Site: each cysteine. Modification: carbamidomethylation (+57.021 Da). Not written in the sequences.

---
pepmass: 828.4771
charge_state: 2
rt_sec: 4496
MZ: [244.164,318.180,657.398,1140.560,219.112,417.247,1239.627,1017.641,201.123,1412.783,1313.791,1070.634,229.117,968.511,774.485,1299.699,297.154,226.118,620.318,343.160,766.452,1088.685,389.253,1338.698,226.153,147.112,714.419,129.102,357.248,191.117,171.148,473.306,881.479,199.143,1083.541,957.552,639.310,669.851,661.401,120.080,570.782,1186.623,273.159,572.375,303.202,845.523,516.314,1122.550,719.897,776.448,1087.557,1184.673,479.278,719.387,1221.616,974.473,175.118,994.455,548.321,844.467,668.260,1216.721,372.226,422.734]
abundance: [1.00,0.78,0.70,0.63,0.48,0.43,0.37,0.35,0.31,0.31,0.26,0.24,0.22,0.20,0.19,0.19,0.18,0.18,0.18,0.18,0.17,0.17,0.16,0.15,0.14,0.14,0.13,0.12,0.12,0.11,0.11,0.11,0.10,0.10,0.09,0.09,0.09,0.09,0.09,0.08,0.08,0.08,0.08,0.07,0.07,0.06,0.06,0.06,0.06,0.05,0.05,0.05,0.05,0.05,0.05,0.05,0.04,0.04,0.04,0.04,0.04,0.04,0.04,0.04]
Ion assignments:
| m/z | ion |
|---|---|
| 147.112 | y1 |
| 244.164 | y2 |
| 357.248 | y3 |
| 1017.641 | y9 |
| 1088.685 | y10 |
| 1313.791 | y12 |
| 657.398 | y12++ |
| 714.419 | y13++ |
| 229.117 | b2 |
| 343.160 | b3 |
| 639.310 | b6 |
| 974.473 | b9 |
| 1087.557 | b10 |
| 1186.623 | b11 |
| 1299.699 | b12 |
| 1412.783 | b13 |
| 129.102 | y1-H2O |
| 226.153 | y2-H2O |
| 201.123 | a2 |
| 297.154 | internal PQA |
| 548.321 | internal PTHIV |
| 661.401 | internal PTHIVI |
ID: DINPQAPTHIVIIPK
Est. probability: 0.99
Mods: none
Elemental formula: C76H126N20O21
Precursor mass error: -0.6 ppm
Intensity explained: 45%
Cleavages seen: 10 of 14
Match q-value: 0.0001
Order not fixed by the main ion series: D1-I2, P4-Q5, P7-H9

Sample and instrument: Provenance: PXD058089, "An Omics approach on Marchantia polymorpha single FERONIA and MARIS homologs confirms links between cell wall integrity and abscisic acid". Taxon: Marchantia polymorpha. Experimental condition: run type: fraction series; material: thallus with rhizoids; pooled conditions: Tak-1, Tak-2, Mpfer-1, Mpmri-1; extract: strong cation exchange fractionation; fraction: SCX fraction 7. Cleaved with trypsin. Instrument: Q Exactive Plus (fragmentation by HCD).